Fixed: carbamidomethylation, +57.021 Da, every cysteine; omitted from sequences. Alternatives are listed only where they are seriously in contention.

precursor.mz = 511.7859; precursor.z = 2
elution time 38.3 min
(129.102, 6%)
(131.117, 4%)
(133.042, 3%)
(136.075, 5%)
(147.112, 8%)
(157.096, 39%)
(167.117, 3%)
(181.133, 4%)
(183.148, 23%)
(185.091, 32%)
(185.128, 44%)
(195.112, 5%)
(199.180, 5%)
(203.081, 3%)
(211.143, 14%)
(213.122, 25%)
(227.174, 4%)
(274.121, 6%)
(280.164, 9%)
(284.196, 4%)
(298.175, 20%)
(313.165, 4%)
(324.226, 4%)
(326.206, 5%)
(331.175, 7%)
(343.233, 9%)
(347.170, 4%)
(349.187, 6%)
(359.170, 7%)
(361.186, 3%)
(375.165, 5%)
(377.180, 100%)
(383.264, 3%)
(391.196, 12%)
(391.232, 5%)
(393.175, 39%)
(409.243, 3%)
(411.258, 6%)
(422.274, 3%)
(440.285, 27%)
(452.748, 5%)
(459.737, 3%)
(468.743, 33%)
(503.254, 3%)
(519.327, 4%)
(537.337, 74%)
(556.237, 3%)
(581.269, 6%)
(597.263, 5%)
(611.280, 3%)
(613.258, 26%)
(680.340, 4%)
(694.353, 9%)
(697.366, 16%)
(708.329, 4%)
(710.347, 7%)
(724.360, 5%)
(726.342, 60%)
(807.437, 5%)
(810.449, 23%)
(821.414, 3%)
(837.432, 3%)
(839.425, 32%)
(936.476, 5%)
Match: [+42.0106]-AVLCPPPVK
Match confidence: 85%
Error: -5.7 ppm; Matched intensity: 31%; Bond coverage: 6 of 8; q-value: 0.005
What each peak is: {"y1-H2O": 129.102, "imm C(cam)": 133.042, "y1": 147.112, "a2": 185.128, "b2-H2O": 195.112, "b2": 213.122, "b3": 326.206, "y3": 343.233, "y6^2+": 349.187, "PPPV internal": 391.232, "y4-H2O": 422.274, "y4": 440.285, "y5": 537.337, "b6": 680.340, "y6": 697.366, "y7": 810.449}

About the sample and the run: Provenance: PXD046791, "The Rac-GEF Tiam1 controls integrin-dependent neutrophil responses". The sample was sourced from Mus musculus. The sample: material: neutrophils; treatment: fMLP; bait GST-Rac1-G15A; extract: GST-Rac1-G15A pull-down, high-pH reversed-phase fractions. The protease here was trypsin. The mass spectrometer used was Orbitrap Fusion Lumos, with HCD as the fragmentation method.